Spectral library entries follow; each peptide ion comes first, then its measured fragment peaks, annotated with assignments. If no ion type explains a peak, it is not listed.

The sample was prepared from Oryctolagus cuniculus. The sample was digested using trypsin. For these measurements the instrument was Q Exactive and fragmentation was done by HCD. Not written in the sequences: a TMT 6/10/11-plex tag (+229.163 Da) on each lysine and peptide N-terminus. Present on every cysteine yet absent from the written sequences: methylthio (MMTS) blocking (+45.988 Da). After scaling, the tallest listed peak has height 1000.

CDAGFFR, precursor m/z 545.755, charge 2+
112.087 ... 119 imm(R-NH3)
120.081 ... 1000 imm(F)
158.092 ... 157 y1-NH3
175.119 ... 523 y1
230.170 ... 381 cleaved tag
276.134 ... 34 AGF internal
305.161 ... 157 y2-NH3
322.188 ... 31 y2
452.229 ... 38 y3-NH3
494.194 ... 167 b2
565.230 ... 83 b3
597.314 ... 302 y5
622.252 ... 325 b4
741.326 ... 134 a5
769.317 ... 113 b5
Confidence in the match: good